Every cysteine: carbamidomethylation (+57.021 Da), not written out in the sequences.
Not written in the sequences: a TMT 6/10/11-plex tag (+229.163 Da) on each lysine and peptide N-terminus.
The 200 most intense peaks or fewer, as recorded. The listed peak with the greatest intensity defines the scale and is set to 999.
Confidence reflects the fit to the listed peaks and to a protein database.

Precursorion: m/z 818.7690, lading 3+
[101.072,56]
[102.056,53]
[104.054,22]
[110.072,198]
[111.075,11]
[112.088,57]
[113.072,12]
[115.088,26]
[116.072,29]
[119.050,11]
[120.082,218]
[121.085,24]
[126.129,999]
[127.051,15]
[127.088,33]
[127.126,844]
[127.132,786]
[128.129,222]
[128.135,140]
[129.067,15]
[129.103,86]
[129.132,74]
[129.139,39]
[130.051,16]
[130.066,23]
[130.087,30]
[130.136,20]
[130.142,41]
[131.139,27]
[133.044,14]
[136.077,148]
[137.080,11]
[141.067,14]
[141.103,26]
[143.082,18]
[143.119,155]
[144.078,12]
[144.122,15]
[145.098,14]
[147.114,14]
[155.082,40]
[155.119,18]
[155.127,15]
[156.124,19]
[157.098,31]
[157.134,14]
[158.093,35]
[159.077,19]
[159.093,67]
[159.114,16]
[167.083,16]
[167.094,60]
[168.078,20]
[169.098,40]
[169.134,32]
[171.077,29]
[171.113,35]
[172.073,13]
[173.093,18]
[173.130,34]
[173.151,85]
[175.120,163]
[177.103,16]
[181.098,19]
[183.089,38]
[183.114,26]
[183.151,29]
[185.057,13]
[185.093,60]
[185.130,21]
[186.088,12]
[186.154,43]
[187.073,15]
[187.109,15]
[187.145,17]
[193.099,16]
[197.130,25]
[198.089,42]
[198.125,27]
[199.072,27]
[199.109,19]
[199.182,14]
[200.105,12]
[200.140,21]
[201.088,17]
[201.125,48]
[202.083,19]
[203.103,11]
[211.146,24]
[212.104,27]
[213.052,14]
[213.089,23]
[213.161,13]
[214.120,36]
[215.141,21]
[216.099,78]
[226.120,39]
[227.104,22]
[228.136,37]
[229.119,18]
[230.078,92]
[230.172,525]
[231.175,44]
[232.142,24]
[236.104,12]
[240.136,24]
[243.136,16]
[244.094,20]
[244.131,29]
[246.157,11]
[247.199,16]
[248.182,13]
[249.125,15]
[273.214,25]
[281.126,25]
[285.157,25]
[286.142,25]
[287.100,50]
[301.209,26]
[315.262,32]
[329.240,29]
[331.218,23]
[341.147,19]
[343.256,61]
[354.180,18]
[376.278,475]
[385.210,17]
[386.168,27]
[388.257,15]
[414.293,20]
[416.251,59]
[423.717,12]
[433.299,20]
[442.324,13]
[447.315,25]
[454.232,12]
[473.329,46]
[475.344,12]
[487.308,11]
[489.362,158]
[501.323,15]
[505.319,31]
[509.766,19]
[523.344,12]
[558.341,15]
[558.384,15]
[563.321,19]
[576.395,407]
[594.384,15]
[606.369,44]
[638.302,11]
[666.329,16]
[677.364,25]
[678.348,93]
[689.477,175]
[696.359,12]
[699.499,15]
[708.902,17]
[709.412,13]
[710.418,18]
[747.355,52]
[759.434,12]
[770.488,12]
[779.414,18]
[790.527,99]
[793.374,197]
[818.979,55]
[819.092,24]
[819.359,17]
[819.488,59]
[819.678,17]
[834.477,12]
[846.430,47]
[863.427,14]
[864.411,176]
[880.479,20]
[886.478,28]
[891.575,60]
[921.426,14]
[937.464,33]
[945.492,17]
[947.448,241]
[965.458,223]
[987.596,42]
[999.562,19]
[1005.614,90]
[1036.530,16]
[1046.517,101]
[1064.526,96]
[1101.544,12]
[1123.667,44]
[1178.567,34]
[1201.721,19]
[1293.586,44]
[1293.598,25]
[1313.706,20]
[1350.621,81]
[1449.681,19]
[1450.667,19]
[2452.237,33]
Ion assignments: y1 (376.278) | y2 (489.362) | y3 (576.395) | y4 (689.477) | y5 (790.527) | y6 (891.575) | y7 (1005.614) | b1 (416.251) | b2 (563.321) | b3 (678.348) | b4 (793.374) | b5 (864.411) | b6 (965.458) | b7 (1064.526) | b8 (1178.567) | b9 (1293.598) | b10 (1350.621) | b11 (1449.681) | y3-18 (558.384) | b6-18 (947.448) | b7-18 (1046.517) | a1 (388.257) | a6 (937.464) | a7 (1036.530) | int(GV-28) (129.103) | int(AT-28) (145.098) | int(AT-18) (155.082) | int(GV) (157.098) | int(DA-28) (159.077) | int(AT) (173.093) | int(TV-28) (173.130) | int(TV-18) (183.114) | int(TT-18) (185.093) | int(DA) (187.073) | int(TI-28) (187.145) | int(TI-18) (197.130) | int(NT-18) (198.089) | int(TV) (201.125) | int(ND-28) (202.083) | int(TT) (203.103) | int(VN) (214.120) | int(TI) (215.141) | int(NT) (216.099) | int(ND) (230.078) | int(NDG) (287.100) | int(VNDG) (386.168) | imm. F (120.082) | imm. W (159.093) | whole tag (230.172) | reporter ion (126.129) | reporter ion (127.126) | reporter ion (127.132) | reporter ion (128.129) | reporter ion (128.135) | reporter ion (129.132) | reporter ion (129.139) | reporter ion (130.136) | reporter ion (130.142) | reporter ion (131.139) | imm. F iso1 (121.085) | whole tag iso1 (231.175)
Interpretation: WFDDATVNDGVNTTISLK (prob. 0.99)
Modifications: only the fixed ones
Theoretical neutral mass: 2453.2844 Da
Precursor mass error: +0.3 ppm
Matched intensity: 67%
Bond coverage: 17 of 17
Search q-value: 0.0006

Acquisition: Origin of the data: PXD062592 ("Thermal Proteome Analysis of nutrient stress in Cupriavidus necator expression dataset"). The sample was taken from Cupriavidus necator H16. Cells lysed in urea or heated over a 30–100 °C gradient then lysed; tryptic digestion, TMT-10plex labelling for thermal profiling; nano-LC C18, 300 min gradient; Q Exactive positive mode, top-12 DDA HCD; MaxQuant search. Peptides were generated by digestion with trypsin. Recorded on Q Exactive. Fragments with a clear isotope pattern were recalculated as singly charged ions.